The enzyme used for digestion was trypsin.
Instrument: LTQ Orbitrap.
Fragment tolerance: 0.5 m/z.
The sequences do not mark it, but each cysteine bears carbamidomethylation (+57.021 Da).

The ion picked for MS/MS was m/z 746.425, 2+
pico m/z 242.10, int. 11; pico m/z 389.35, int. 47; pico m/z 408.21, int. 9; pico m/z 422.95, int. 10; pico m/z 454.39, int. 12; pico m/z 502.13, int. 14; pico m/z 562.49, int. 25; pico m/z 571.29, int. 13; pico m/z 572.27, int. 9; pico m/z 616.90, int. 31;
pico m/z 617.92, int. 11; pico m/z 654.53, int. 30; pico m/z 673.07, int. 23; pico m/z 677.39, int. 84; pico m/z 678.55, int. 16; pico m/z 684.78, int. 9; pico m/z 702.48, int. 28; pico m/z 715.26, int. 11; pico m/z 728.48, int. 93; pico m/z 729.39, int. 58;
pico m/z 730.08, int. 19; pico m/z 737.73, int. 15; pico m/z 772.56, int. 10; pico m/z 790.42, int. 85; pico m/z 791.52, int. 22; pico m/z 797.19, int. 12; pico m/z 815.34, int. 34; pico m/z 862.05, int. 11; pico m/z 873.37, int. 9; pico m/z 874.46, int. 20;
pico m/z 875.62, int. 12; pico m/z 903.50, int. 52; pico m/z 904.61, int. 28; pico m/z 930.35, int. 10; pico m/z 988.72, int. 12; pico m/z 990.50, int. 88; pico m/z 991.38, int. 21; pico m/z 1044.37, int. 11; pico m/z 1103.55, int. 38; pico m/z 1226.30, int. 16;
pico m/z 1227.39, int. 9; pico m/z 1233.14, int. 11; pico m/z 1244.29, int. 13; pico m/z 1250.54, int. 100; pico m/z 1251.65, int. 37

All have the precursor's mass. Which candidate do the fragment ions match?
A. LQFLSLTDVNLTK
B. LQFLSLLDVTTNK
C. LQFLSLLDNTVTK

It's C: LQFLSLLDNTVTK. Matched fragment ions of the b and y series: 10 for A, 13 for B and 15 for C.

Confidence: near certain
Ion assignments:
242.10  b2
389.35  b3
502.13  b4
562.49  y5
571.29  b5-H2O
677.39  y6
678.55  y6 13C
702.48  b6
737.73  precursor-H2O^2+
790.42  y7
791.52  y7 13C
815.34  b7
903.50  y8
904.61  y8 13C
930.35  b8
990.50  y9
991.38  y9 13C
1044.37  b9
1103.55  y10
1250.54  y11
1251.65  y11 13C